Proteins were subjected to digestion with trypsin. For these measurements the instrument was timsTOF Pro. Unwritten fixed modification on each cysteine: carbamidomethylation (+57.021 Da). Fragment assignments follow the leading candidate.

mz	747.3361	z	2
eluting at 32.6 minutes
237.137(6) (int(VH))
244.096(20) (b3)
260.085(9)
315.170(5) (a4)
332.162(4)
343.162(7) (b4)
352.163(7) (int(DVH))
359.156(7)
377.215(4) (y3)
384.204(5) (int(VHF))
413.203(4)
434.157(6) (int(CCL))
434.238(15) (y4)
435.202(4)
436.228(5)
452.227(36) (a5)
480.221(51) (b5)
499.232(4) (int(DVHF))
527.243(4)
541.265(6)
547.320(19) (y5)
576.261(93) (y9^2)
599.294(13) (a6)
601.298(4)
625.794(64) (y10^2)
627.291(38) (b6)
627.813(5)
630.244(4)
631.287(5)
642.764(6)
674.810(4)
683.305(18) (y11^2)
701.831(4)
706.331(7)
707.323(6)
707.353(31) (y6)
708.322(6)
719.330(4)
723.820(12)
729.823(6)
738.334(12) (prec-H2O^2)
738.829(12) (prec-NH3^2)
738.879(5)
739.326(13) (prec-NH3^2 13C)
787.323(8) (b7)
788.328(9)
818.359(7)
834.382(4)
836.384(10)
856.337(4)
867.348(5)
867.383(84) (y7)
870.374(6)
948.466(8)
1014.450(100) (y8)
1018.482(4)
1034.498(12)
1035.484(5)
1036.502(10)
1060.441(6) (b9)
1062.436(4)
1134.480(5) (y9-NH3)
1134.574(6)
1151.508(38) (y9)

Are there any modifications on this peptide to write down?
None.

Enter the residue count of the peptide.
Residue count: 13.

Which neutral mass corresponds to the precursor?
With 1.00728 as the proton mass, (m/z − 1.00728) × 2 = 1492.658 Da.

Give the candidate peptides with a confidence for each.
GADVHFCCLGTTR
Confidence: 99%

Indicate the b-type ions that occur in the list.
b3, b4, b5, b6, b7 and b9.

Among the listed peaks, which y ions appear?
y3, y4, y5, y6, y7, y8, y9, y10 and y11.